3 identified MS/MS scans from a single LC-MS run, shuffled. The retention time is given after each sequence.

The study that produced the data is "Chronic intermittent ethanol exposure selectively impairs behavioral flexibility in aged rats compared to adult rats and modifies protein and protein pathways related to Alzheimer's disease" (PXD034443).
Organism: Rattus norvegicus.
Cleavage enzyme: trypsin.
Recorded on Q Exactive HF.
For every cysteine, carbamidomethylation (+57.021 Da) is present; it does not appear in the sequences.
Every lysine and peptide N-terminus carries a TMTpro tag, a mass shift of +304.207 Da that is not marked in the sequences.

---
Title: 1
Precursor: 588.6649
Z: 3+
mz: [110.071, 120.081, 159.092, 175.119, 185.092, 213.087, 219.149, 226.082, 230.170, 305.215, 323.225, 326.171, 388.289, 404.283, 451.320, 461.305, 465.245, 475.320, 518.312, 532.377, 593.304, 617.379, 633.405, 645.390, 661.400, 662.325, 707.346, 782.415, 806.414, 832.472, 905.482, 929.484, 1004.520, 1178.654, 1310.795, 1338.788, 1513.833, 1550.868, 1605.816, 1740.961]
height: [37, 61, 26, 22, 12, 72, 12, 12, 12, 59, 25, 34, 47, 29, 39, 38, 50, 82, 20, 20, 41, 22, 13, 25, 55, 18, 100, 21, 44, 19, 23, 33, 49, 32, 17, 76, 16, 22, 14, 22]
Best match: VAWVGDSQVMLVR, probability 0.99
Explained peaks:
- 159.09: imm W
- 175.12: y1
- 305.22: intact tag
- 404.28: b1
- 465.25: y8-H2O(2+)
- 475.32: b2
- 518.31: y4
- 617.38: y5
- 633.41: a3
- 661.40: b3
- 832.47: y7
- 929.48: y8-H2O
- 1004.52: y9
RT (min): 82.1

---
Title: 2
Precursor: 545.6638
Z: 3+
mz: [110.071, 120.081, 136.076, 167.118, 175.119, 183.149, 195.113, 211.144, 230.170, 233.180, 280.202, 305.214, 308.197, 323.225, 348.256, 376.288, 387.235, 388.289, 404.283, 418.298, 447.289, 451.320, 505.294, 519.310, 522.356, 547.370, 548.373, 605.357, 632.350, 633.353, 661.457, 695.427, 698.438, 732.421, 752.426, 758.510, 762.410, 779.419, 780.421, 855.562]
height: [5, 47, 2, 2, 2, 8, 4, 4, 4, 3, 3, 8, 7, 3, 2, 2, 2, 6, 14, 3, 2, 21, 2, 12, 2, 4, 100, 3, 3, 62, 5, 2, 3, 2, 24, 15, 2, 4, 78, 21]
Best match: VN(deam)NFPPLPK, probability 0.95
Explained peaks:
- 120.08: imm F
- 167.12: int(PP-CO)
- 183.15: int(PL-CO)
- 195.11: int(PP)
- 211.14: int(PL)
- 305.21: intact tag
- 308.20: int(PPL)
- 376.29: a1
- 404.28: b1
- 451.32: y1
- 519.31: b2
- 548.37: y2
- 605.36: a3
- 633.35: b3
- 661.46: y3
- 752.43: a4
- 758.51: y4
- 762.41: b4-H2O
- 780.42: b4
- 855.56: y5
RT (min): 76.3

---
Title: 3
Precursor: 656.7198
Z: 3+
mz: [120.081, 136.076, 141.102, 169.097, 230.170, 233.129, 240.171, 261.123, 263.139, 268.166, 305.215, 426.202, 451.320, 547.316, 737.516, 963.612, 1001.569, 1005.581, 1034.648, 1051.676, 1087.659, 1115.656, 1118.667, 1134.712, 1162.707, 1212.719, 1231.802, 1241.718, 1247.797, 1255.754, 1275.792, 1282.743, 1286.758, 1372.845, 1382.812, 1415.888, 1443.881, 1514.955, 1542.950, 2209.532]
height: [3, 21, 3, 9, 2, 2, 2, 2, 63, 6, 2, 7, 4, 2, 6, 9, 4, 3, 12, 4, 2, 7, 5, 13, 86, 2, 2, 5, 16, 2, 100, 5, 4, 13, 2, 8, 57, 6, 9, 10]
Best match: KPEAQLPAVYPF, probability 0.99
Explained peaks:
- 120.08: imm F
- 136.08: imm Y
- 141.10: int(PA-CO)
- 169.10: int(PA)
- 233.13: int(YP-CO)
- 261.12: int(YP)
- 263.14: y2
- 268.17: int(PAV)
- 305.22: intact tag
- 426.20: y3
- 737.52: b1
- 963.61: b3
- 1034.65: b4
- 1134.71: a5
- 1162.71: b5
- 1247.80: a6
- 1275.79: b6
- 1372.85: b7
- 1415.89: a8
- 1443.88: b8
- 1514.96: a9
- 1542.95: b9
RT (min): 84.8